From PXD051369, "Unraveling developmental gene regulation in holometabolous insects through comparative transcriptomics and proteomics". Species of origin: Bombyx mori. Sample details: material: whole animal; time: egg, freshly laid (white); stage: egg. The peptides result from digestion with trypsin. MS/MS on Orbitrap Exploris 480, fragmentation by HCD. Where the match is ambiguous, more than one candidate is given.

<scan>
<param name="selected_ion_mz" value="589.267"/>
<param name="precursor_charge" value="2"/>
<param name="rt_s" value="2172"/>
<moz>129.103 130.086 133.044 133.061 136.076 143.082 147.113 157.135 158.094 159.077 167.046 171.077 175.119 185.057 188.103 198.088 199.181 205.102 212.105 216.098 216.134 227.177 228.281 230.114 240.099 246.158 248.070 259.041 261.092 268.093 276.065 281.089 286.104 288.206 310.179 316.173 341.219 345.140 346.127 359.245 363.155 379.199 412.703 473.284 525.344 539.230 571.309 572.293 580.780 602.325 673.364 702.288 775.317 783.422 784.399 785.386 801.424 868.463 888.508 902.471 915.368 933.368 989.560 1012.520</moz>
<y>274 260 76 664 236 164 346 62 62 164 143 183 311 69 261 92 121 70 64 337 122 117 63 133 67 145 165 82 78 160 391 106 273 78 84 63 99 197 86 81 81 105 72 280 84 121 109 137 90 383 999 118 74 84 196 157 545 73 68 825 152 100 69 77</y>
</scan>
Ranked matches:
#1 DC(cam)TQAENLAR - firm
Mods: carbamidomethylation on C2; Molecular formula: C45H76N16O19S; Calculated mass: 1176.5193 Da; Matched intensity: 39%; Bonds covered: 8 of 9; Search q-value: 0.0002; From protein: Lamin Dm0 (101743323, A0A8R1WPW6); Protein's organism: Bombyx mori
Labelled peaks: 133.044 is immonium C(cam); 158.094 is y(1)-NH3; 175.119 is y(1); 246.158 is y(2); 248.070 is a(2); 276.065 is b(2); 359.245 is y(3); 473.284 is y(4); 602.325 is y(5); 673.364 is y(6); 784.399 is y(7)-NH3; 801.424 is y(7); 902.471 is y(8)